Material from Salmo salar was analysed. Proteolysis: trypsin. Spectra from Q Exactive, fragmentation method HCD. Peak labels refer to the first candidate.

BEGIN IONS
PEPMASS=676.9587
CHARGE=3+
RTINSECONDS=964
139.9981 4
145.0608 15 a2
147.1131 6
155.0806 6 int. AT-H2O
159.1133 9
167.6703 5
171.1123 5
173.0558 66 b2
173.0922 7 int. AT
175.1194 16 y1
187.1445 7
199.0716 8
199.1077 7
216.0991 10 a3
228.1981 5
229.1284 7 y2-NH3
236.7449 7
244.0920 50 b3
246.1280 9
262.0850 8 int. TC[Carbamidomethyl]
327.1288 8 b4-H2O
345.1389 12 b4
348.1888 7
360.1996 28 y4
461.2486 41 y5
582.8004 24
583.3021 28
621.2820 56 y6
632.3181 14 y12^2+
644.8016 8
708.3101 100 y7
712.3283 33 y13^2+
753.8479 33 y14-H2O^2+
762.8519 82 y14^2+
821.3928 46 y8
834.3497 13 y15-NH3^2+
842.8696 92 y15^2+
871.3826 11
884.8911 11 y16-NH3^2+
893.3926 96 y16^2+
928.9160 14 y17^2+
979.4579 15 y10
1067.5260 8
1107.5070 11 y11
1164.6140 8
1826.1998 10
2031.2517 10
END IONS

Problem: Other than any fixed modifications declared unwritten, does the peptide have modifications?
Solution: Yes, carbamidomethylation on C5, carbamidomethylation on C7 and carbamidomethylation on C14.

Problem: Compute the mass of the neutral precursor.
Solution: Taking the proton mass 1.00728 off the m/z and then multiplying by 3 gives 2027.854 Da.

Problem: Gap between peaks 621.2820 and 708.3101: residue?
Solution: Gap of 87.0281 observed, consistent with residue mass 87.0320 for serine (S).

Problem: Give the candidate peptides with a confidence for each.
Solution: DGATC[Carbamidomethyl]TC[Carbamidomethyl]RQGTLSC[Carbamidomethyl]TGGAR (confidence 0.99)